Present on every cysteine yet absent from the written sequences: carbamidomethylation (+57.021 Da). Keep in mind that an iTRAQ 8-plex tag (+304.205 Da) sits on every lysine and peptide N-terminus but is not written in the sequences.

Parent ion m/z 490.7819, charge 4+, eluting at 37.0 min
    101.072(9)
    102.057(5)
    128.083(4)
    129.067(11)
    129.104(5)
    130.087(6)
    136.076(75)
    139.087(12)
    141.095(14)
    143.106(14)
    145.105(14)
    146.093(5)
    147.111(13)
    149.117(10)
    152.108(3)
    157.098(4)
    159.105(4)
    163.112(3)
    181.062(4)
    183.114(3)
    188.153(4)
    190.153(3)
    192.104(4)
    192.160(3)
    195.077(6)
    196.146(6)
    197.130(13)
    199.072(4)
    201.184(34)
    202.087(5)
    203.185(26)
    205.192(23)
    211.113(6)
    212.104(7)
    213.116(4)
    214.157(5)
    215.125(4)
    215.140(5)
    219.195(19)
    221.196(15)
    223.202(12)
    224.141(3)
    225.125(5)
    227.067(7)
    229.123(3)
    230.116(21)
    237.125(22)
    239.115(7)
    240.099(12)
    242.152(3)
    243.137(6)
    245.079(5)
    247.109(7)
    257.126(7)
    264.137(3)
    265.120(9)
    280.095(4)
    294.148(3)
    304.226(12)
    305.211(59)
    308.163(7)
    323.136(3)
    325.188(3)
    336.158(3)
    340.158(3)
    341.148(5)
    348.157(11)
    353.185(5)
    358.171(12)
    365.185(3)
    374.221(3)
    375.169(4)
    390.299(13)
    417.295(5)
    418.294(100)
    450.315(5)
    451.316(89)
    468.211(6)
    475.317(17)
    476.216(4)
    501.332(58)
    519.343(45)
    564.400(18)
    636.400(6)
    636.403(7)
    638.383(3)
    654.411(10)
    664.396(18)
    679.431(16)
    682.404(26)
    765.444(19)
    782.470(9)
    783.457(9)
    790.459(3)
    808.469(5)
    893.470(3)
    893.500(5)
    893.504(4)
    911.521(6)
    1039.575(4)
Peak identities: Imm-Y (136.076), int(QL) (242.152), int(QQ) (257.126), tag ion (305.211), int(TQQ-H2O) (340.158), int(TQQ) (358.171), a1 (390.299), b1 (418.294), y1 (451.316), b2-H2O (501.332), b2 (519.343), y2 (564.400), a3 (654.411), b3-H2O (664.396), y3 (679.431), b3 (682.404), b4-H2O (765.444), b4 (783.457), y4-H2O (790.459), y4 (808.469), b5-H2O (893.504), b5 (911.521), b6 (1039.575)
Top candidate: LTYTQQLEDLK (0.99)
Chemical formula: C74[13C]14H146N20[15N]2O27
Mass error: -7.8 ppm
Matched intensity: 50%
Protein: Myosin-7 (MYH7, A0ABI7YM36)
Residues: 1306-1316
Species: Felis catus
Observed mass: 1959.098 Da

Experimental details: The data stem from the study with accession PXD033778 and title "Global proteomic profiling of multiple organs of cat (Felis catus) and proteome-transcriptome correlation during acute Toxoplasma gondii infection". Species: Felis catus. Sample conditions: time: 7 days post-infection. The enzyme used for digestion was trypsin. Instrument: TripleTOF 5600.